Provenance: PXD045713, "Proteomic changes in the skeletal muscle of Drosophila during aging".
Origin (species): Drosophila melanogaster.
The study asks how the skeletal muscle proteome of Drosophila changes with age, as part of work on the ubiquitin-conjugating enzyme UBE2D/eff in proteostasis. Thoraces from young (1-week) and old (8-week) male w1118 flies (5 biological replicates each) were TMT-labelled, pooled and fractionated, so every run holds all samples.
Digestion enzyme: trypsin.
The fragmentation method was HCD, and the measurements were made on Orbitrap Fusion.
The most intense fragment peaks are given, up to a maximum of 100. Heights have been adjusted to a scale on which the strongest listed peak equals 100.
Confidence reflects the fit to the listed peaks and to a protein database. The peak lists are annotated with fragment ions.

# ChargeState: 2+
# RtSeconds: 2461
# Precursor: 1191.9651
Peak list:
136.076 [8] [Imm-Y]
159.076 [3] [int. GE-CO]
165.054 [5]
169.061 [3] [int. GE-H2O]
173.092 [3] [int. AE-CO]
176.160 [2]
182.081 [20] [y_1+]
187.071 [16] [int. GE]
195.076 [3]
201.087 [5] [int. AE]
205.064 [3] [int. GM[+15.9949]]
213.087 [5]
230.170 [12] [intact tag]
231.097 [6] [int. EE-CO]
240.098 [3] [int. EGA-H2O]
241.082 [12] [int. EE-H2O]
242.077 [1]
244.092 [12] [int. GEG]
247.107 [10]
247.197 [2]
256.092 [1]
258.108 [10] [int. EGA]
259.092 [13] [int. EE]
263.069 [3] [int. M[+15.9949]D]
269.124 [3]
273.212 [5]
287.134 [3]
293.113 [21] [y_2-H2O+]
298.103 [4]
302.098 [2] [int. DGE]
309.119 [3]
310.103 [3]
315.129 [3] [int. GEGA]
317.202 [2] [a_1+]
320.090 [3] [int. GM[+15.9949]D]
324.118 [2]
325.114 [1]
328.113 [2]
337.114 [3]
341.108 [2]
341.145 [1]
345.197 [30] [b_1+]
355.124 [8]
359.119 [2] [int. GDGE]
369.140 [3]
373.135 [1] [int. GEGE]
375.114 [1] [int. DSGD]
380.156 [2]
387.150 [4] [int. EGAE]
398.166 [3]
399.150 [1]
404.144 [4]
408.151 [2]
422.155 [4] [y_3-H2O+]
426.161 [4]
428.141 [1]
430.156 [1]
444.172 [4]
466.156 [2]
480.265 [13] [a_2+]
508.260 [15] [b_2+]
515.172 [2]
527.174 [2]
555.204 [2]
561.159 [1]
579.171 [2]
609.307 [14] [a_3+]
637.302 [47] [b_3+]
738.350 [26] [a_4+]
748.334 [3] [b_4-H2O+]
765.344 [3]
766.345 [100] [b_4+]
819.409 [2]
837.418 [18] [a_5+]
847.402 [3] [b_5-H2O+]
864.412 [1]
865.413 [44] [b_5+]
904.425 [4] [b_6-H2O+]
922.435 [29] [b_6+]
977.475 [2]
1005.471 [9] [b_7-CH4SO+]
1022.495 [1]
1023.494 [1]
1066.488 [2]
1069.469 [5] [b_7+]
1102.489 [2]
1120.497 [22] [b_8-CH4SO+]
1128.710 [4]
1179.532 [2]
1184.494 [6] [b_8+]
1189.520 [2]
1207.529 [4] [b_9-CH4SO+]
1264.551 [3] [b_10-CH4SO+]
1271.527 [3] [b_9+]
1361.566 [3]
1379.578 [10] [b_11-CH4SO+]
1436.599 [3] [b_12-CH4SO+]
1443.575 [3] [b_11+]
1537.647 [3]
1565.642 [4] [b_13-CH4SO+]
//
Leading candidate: [+229.1629]-DYEEVGM[+15.9949]DSGDGEGEGAEEY
Est. probability: 99%
Precursor mass error: -0.5 ppm | Intensity explained: 81% | Backbone bonds with an ion: 11 of 19 | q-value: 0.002 | Neutral mass: 2381.916 Da